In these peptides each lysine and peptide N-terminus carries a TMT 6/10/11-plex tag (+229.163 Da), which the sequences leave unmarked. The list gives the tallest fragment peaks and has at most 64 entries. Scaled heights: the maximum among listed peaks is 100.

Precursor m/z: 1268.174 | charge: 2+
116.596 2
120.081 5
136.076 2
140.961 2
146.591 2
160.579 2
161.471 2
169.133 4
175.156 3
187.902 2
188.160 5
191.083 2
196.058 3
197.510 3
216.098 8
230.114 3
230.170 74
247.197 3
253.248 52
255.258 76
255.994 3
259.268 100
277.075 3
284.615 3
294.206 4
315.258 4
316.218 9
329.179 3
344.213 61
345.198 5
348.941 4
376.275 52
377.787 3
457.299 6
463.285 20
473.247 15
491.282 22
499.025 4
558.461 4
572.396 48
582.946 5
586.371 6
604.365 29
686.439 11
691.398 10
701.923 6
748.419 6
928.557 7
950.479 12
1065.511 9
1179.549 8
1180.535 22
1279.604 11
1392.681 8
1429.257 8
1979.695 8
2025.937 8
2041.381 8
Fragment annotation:
* 120.08 = Imm-F
* 216.10 = int(SQ)
* 230.17 = intact tag
* 316.22 = a1
* 329.18 = int(ISQ)
* 344.21 = b1
* 376.28 = y1
* 463.29 = a2
* 491.28 = b2
* 572.40 = y3
* 604.37 = b3
* 686.44 = y4
* 691.40 = b4
* 748.42 = b5
* 950.48 = b7
* 1065.51 = b8
* 1180.54 = b9
* 1279.60 = b10
* 1392.68 = b11
Candidates, best first:
1) NFLSGSDDN(deam)VISQIENPVK | 0.98
PTMs: deamidation on N9 | Share of listed intensity explained: 52% | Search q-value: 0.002 | Order not fixed by the main ion series: S6-D7, S12-E15, P17-V18

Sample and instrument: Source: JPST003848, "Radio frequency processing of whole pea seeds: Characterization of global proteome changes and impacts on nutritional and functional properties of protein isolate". Sample source (organism): Lathyrus oleraceus subsp. oleraceus. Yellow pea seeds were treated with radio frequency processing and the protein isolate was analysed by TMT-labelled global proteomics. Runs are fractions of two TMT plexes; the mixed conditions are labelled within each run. Experimental condition: material: seed protein isolate. Enzymatic digestion was performed using trypsin. Acquisition instrument: Q Exactive.